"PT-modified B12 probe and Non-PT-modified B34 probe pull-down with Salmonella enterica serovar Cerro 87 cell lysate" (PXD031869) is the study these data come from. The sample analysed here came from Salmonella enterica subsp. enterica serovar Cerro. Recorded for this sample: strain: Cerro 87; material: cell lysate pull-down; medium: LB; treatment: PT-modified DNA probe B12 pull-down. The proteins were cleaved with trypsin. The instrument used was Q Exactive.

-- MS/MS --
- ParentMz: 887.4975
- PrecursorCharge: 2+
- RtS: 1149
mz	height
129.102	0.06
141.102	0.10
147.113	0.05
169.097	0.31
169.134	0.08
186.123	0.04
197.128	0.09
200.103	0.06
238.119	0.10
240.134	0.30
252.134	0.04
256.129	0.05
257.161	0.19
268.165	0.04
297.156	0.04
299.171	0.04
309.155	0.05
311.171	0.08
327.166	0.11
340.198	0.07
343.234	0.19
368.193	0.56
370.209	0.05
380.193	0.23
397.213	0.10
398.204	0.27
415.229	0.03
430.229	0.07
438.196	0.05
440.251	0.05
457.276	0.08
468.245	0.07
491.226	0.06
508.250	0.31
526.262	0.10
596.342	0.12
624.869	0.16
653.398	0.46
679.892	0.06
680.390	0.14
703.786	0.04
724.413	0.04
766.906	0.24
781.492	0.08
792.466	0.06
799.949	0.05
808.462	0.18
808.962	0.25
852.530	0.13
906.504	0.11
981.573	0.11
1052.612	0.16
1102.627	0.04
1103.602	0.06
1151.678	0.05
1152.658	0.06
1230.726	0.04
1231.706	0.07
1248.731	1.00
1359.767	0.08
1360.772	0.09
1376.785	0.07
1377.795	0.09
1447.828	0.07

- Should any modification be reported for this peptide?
  No modifications to list.

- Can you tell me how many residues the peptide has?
  Number of residues: 18.

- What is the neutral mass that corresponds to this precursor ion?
  M = (m/z − 1.00728) × 2 = 1772.980 Da.

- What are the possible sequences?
  1. GTPAAQPVAEAKPVNPVK 99%

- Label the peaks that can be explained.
  129.102 y1-H2O, 141.102 internal PA-CO, 147.113 y1, 169.097 internal PA, 169.134 internal PV-CO, 197.128 internal PV, 200.103 internal AQ, 238.119 b3-H2O, 240.134 internal PAA, 256.129 b3, 268.165 internal PVA, 297.156 internal AQP, 299.171 a4, 309.155 b4-H2O, 311.171 internal PVN, 327.166 b4, 343.234 y3, 368.193 internal PAAQ, 370.209 a5, 380.193 b5-H2O, 398.204 b5, 440.251 y4-NH3, 457.276 y4, 468.245 internal PVAEA, 508.250 b6-H2O, 526.262 b6, 596.342 internal PVAEAK, 624.869 y12++, 653.398 y6, 679.892 y13-H2O++, 680.390 y13-NH3++, 724.413 y14++, 781.492 y7, 799.949 y16-NH3++, 808.462 y16++, 808.962 y16++ 13C, 852.530 y8, 981.573 y9, 1052.612 y10, 1151.678 y11, 1230.726 y12-H2O, 1231.706 y12-NH3, 1248.731 y12, 1359.767 y13-NH3, 1360.772 y13-NH3 13C, 1376.785 y13, 1377.795 y13 13C, 1447.828 y14

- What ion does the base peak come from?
  That peak, m/z 1248.731, is y12: the last 12 residues (PVAEAKPVNPVK), charge 1+.